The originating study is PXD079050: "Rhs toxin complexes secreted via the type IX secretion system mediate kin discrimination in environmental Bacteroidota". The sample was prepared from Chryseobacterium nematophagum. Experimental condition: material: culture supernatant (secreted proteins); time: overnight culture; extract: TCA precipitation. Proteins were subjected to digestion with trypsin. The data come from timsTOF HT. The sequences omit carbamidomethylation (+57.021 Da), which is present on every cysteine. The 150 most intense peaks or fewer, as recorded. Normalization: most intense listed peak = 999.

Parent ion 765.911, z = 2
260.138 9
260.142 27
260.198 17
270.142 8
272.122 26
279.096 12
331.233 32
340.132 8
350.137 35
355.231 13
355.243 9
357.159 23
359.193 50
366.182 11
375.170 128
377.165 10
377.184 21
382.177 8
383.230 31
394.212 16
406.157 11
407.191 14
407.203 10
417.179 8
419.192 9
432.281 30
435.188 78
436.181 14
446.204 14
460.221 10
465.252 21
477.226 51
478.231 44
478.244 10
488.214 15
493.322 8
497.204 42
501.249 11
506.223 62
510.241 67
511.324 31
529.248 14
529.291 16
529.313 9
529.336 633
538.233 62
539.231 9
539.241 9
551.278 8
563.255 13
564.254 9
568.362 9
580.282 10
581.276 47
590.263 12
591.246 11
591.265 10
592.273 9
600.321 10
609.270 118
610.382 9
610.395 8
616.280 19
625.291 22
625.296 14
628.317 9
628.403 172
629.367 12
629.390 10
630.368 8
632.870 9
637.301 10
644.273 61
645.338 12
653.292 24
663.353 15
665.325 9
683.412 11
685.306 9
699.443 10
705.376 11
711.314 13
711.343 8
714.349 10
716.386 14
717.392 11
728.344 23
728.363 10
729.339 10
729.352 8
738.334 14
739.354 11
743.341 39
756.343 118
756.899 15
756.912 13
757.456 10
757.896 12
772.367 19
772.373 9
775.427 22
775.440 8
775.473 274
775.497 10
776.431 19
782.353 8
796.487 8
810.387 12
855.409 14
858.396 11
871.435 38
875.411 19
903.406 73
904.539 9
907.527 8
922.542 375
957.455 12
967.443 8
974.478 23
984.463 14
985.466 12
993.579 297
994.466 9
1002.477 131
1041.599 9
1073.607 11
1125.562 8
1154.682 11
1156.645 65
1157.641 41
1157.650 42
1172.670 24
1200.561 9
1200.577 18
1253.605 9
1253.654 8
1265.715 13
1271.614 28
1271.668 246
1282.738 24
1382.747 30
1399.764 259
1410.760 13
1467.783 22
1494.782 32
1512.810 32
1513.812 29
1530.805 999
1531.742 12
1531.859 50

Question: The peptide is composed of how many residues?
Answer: It has 13 residues.

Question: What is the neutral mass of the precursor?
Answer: 1529.807 Da, from (m/z − 1.00728) × 2.

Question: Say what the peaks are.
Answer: 260.198 is y2 +LK; 331.233 is y3 +A; 432.281 is y4 +T; 529.336 is y5 +P; 628.403 is y6 +V; 775.473 is y7 +F; 922.542 is y8 +F; 993.579 is y9 +A; 1156.645 is y10 +Y; 1271.668 is y11 +D; 1399.764 is y12 +K; 260.142 is b2 +MK; 375.170 is b3 +D; 538.233 is b4 +Y; 609.270 is b5 +A; 756.343 is b6 +F; 903.406 is b7 +F; 1002.477 is b8 +V; 1200.577 is b10 +PT; 1271.614 is b11 +A; 511.324 is y5-H2O; 610.395 is y6-H2O; 757.456 is y7-H2O; 1253.654 is y11-H2O; 1382.747 is y12-NH3; 357.159 is b3-H2O; 738.334 is b6-H2O; 984.463 is b8-H2O; 1253.605 is b11-H2O; 510.241 is a4; 581.276 is a5; 728.344 is a6; 875.411 is a7; 974.478 is a8; 756.899 is precursor-H2O++; 1530.805 is precursor; 279.096 is int. DY; 350.137 is int. DYA; 366.182 is int. AFF; 382.177 is int. YAF; 383.230 is int. PTAL; 394.212 is int. FFV; 407.191 is int. KDY; 465.252 is int. AFFV; 478.231 is int. KDYA; 497.204 is int. DYAF; 529.248 is int. YAFF; 539.241 is b4 13C; 729.352 is a6 13C; 985.466 is b8-H2O 13C; 1157.641 is y10 13C; 1157.650 is y10 13C

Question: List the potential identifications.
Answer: MKDYAFFVPTALK
Estimated probability: 0.99
Other contenders: none in contention

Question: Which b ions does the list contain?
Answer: b2, b3, b4, b5, b6, b7, b8, b10 and b11.

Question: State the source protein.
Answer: DUF4920 domain-containing protein (D1631_11530, A0A3M7TGW8), residues 104 to 116 (other genes whose proteins hold it: 1).

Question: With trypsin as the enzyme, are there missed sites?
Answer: 1, on the C-terminal side of K2.